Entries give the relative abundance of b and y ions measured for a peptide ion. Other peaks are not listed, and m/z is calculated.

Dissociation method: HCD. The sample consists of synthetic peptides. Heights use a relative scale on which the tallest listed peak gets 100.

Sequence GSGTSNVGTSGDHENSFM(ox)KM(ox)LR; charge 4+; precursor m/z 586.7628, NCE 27
145.061 18 b2
202.082 19 b3
303.130 13 b4
528.570 8 y13 3+
562.252 11 y14 3+
581.259 67 y15 3+
594.281 5 y9 2+
614.282 26 y16 3+
652.296 16 y17 3+
660.295 4 b8
662.810 6 y10 2+
681.307 34 y18 3+
710.369 6 y5
714.990 9 y19 3+
733.997 20 y20 3+
748.835 18 y12 2+
792.351 30 y13 2+
842.875 16 y14 2+
871.385 100 y15 2+
920.919 15 y16 2+
1021.457 7 y18 2+

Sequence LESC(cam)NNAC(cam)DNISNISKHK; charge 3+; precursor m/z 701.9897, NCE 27
147.113 11 y1
243.134 31 b2
284.172 6 y2
658.325 12 y11 2+
693.843 6 y12 2+
750.865 12 y13 2+
807.886 18 y14 2+
813.458 15 y7
887.902 12 y15 2+
931.418 100 y16 2+
995.939 18 y17 2+
1040.585 5 y9

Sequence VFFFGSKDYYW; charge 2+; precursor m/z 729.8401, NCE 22
205.097 100 y1
247.144 73 b2
368.160 30 y2
394.213 39 b3
531.224 2 y3
533.237 2 y8 2+
541.281 7 b4
546.263 3 b9 2+
598.302 4 b5
606.772 30 y9 2+
627.795 7 b10 2+
646.251 1 y4
680.306 6 y10 2+
685.334 3 b6
774.346 5 y5
813.429 3 b7
861.378 23 y6
918.399 61 y7
928.456 7 b8
1065.468 55 y8
1091.520 45 b9
1212.536 74 y9
1254.583 98 b10
1359.604 5 y10

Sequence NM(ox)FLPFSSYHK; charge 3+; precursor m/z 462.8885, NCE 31
147.113 47 y1
262.086 46 b2
267.637 10 y4 2+
284.172 35 y2
311.153 18 y5 2+
409.154 57 b3
433.214 95 y7 2+
447.235 16 y3
489.756 19 y8 2+
522.238 55 b4
534.267 39 y4
563.290 5 y9 2+
619.291 14 b5
621.299 100 y5
768.367 32 y6
865.420 45 y7

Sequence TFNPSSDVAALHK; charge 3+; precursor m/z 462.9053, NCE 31
147.113 57 y1
249.123 38 b2
270.169 6 y5 2+
284.172 31 y2
397.256 13 y3
464.248 9 y9 2+
468.293 15 y4
512.775 100 y10 2+
539.330 46 y5
569.796 17 y11 2+
638.398 10 y6
753.425 10 y7
840.457 28 y8
927.489 23 y9

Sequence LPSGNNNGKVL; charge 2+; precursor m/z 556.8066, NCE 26
132.102 3 y1
211.144 9 b2
231.170 19 y2
298.176 3 b3
355.198 1 b4
359.265 2 y3
416.287 2 y4
441.725 8 b9 2+
451.738 2 y9 2+
469.241 3 b5
491.259 76 b10 2+
500.265 100 y10 2+
530.330 1 y5
583.283 3 b6
644.373 2 y6
697.326 5 b7
754.348 10 b8
758.416 2 y7
815.437 6 y8
882.443 29 b9
902.469 25 y9
981.511 2 b10
999.522 11 y10

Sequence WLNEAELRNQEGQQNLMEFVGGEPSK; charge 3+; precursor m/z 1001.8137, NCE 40
147.113 16 y1
234.145 30 y2
300.171 12 b2
331.198 100 y3
414.214 6 b3
460.240 4 y4
517.262 8 y5
543.256 2 b4
574.283 31 y6
673.352 13 y7
820.420 9 y8
949.463 6 y9
1012.521 2 b8
1080.503 5 y10
1126.564 2 b9
1193.587 2 y11
1383.665 4 b11
1440.687 2 b12

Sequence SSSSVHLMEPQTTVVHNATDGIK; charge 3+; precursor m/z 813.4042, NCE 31
147.113 44 y1
175.071 13 b2
260.197 5 y2
317.218 46 y3
349.135 7 b4
428.220 46 y8 2+
432.245 8 y4
448.204 4 b5
477.754 17 y9 2+
527.288 11 y10 2+
528.245 7 b10 2+
533.293 11 y5
577.812 8 y11 2+
585.263 43 b6
592.274 15 b11 2+
604.330 19 y6
628.336 10 y12 2+
642.798 8 b12 2+
693.322 5 b13 2+
698.347 44 b7
718.373 51 y7
740.891 54 y14 2+
829.387 32 b8
855.432 81 y8
860.920 3 b16 2+
870.933 14 y16 2+
917.941 4 b17 2+
927.475 15 y17 2+
954.500 66 y9
958.430 100 b9
996.004 22 y18 2+
1003.984 3 b19 2+
1053.569 22 y10
1061.497 8 b20 2+
1090.008 13 b21 2+
1146.550 4 b22 2+
1154.616 19 y11
1183.541 13 b11
1255.664 19 y12
1284.589 3 b12
1383.723 3 y13
1480.775 13 y14
1484.705 4 b14
1583.773 9 b15
1609.818 3 y15

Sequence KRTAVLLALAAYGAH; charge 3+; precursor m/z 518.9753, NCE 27
156.077 62 y1
227.114 7 y2
284.135 21 y3
295.140 3 y6 2+
335.224 18 b6 2+
351.682 13 y7 2+
387.201 3 y8 2+
391.766 32 b7 2+
427.285 79 b8 2+
447.199 40 y4
457.288 3 b4
483.827 40 b9 2+
518.236 74 y5
554.864 9 b11 2+
556.357 13 b5
589.273 100 y6
636.395 4 b12 2+
669.441 38 b6
702.357 45 y7
773.394 34 y8
782.525 22 b7
853.562 45 b8
886.478 6 y9
966.646 4 b9

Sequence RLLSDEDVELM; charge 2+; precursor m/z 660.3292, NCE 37
150.058 23 y1
263.142 16 y2
383.277 5 b3
415.206 3 b7 2+
470.309 2 b4
585.336 17 b5
714.378 7 b6
829.405 100 b7
928.473 24 b8
1057.516 70 b9
1170.600 3 b10